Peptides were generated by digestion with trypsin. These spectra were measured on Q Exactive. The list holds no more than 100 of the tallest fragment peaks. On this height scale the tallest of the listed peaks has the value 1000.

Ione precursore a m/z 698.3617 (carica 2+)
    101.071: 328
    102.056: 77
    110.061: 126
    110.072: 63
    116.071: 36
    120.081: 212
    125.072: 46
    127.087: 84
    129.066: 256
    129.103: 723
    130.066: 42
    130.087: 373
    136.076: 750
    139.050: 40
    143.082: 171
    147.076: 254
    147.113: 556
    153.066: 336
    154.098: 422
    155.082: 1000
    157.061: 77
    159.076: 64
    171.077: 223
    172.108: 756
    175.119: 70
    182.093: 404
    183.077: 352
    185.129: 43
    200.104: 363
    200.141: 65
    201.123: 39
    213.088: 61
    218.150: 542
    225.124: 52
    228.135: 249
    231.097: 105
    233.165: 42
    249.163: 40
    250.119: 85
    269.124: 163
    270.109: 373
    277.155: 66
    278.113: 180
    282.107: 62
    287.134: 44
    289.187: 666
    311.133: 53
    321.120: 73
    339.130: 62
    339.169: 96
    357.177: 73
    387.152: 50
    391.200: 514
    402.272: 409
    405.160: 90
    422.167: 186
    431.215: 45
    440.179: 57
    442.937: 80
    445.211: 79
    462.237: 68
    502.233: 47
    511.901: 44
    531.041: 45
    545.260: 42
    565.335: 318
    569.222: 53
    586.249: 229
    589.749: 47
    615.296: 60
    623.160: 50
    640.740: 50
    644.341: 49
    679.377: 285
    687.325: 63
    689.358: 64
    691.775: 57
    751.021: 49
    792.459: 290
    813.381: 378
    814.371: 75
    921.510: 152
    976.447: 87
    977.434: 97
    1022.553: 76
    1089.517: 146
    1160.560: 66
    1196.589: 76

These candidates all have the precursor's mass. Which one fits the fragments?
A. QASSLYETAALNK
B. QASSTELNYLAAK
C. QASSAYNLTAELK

Pick B, QASSTELNYLAAK.

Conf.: 99%
Peaks accounted for: 172.108 a2; 136.076 imm(Y); 129.103 y1-H2O; 289.187 y3; 147.113 y1; 218.150 y2; 391.200 int. LNY; 402.272 y4; 182.093 b2-H2O; 813.381 b8-H2O; 270.109 b3-NH3; 130.087 y1-NH3; 200.104 b2; 183.077 b2-NH3; 101.071 a1; 565.335 y5; 792.459 y7; 679.377 y6; 228.135 int. LN; 586.249 b6-H2O; 278.113 int. NY; 143.082 int. AA; 269.124 b3-H2O; 921.510 y8; 1089.517 b10-H2O; 231.097 int. TE; 977.434 b9-NH3; 339.169 int. ELN-H2O; 405.160 int. SSTE; 976.447 b9-H2O; 250.119 int. NY-CO; 102.056 imm(E); 1022.553 y9; 357.177 int. ELN; 462.237 int. NYLA; 277.155 int. YL; 1160.560 b11-H2O; 200.141 y2-H2O; 689.358 precursor-H2O++; 159.076 int. AS; 213.088 int. TE-H2O; 431.215 int. STEL; 287.134 b3; 185.129 int. LA; 201.123 y2-NH3